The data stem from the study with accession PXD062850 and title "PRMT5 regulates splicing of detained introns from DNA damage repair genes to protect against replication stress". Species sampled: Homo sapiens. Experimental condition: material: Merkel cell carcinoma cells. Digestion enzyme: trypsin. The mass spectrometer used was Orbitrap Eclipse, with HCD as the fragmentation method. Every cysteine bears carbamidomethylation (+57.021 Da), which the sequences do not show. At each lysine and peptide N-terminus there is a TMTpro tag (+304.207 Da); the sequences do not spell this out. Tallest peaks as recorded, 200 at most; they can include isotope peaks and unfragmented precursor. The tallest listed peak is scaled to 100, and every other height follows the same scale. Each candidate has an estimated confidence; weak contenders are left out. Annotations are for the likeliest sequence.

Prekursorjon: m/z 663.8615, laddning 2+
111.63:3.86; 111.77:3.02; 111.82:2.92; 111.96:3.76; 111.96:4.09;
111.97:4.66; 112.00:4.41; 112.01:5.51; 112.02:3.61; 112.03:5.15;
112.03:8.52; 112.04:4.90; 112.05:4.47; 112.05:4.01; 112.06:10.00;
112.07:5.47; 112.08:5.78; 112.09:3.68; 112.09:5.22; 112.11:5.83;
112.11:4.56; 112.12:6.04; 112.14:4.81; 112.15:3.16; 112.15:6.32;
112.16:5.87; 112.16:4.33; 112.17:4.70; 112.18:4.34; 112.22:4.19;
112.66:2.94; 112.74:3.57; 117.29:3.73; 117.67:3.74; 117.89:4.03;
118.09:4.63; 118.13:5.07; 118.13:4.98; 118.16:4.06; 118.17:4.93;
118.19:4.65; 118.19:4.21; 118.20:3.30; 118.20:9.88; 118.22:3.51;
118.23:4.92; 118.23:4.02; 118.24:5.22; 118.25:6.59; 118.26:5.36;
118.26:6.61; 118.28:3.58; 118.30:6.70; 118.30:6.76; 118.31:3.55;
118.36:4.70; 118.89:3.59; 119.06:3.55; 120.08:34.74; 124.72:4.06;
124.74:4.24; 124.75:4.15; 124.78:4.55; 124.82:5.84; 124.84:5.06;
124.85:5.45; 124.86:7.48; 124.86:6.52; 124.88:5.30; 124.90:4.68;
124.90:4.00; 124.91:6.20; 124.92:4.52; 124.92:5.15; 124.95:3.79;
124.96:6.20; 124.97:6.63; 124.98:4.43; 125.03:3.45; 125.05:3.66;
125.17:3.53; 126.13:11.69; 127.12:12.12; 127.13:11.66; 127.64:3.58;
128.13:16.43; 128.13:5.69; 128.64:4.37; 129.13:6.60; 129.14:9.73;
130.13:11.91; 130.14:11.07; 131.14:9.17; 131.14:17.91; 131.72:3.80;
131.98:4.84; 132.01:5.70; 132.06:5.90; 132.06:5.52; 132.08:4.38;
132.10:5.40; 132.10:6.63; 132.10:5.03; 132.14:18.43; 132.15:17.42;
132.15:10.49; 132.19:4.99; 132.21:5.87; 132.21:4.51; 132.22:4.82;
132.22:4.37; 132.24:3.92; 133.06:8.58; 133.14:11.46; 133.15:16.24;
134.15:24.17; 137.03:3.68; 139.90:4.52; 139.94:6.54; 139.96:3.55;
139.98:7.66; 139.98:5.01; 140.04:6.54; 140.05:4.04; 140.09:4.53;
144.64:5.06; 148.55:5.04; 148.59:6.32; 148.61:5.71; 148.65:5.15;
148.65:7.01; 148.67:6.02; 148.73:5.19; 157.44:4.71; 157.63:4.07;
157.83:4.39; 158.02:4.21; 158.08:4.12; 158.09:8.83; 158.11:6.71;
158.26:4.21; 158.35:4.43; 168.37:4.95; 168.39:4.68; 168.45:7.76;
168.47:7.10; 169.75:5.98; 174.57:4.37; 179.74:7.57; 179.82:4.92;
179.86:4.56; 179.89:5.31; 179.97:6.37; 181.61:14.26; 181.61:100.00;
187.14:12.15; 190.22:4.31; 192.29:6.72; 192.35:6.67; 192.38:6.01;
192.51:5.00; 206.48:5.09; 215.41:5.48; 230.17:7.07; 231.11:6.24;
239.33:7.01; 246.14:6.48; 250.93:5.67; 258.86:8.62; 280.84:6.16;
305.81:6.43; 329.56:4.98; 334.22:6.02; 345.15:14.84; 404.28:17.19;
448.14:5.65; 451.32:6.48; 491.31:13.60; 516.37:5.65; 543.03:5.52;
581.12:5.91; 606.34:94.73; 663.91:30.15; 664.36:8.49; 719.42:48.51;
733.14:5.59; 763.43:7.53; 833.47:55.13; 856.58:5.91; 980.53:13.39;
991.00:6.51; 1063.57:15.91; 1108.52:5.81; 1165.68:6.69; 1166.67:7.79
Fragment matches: {"120.08": "Imm-F", "126.13": "reporter ion", "127.12": "reporter ion", "127.13": "reporter ion", "128.13": "reporter ion", "128.13": "reporter ion", "129.13": "reporter ion", "129.14": "reporter ion", "130.13": "reporter ion", "130.14": "reporter ion", "131.14": "reporter ion", "131.14": "reporter ion", "132.14": "reporter ion", "132.15": "reporter ion", "132.15": "reporter ion", "133.14": "reporter ion", "133.15": "reporter ion", "134.15": "reporter ion", "246.14": "y(2)", "404.28": "b(1)", "491.31": "b(2)", "606.34": "b(3)", "719.42": "b(4)", "833.47": "b(5)", "980.53": "b(6)", "1063.57": "b(7)-H2O"}
Top hit: VSDINFTLN, firm
Mods: only the fixed ones
Elemental formula: C53[13C]7H96N12[15N]2O19
Calculated mass: 1325.7152 Da
Mass error: -5.1 ppm
Intensity explained: 34%
Bonds covered: 7 of 8
Source protein: Serine/threonine-protein phosphatase 6 regulatory subunit 3 (PPP6R3, Q5H9R7)
Location: 583-591
Taxon: Homo sapiens
Neutral mass: 1325.708 Da
Stretches of unproven order: L8-N9